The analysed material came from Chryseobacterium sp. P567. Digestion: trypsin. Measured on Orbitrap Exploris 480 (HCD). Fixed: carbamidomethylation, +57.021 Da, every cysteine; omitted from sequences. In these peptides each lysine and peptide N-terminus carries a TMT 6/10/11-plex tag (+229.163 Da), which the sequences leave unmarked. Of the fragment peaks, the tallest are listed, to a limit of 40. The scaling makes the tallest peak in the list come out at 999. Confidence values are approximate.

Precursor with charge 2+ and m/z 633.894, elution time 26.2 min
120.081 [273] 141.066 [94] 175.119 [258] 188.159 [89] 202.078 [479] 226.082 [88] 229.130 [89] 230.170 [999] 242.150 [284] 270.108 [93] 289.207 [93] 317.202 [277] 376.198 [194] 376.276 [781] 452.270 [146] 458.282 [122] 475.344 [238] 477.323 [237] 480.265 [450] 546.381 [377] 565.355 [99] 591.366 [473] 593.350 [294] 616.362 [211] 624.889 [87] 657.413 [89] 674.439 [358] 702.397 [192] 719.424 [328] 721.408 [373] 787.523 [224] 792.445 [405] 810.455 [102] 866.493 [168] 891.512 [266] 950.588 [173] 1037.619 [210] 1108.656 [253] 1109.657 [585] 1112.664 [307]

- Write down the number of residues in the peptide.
  The peptide is 7 residues long.

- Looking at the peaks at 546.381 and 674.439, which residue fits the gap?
  The separation is 128.058, consistent with glutamine (Q) at residue mass 128.059.

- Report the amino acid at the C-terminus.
  The residue is lysine (K).

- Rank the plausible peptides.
  SYIQAVK
How sure: confident

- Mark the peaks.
  230.170 cleaved tag; 242.150 internal IQ; 289.207 a1; 317.202 b1; 376.276 y1; 452.270 a2; 475.344 y2; 480.265 b2; 546.381 y3; 565.355 a3; 593.350 b3; 624.889 precursor-H2O^2+; 657.413 y4-NH3; 674.439 y4; 721.408 b4; 787.523 y5; 792.445 b5; 891.512 b6; 950.588 y6

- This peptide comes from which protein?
  S9 family peptidase (EU348_13910, A0A411DPE0, Chryseobacterium indologenes), residues 53 to 59 (other genes whose proteins hold it: 3).

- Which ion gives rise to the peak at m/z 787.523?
  Peak m/z 787.523 -> y5: the last 5 residues (IQAVK), charge 1+.

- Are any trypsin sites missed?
  No, none.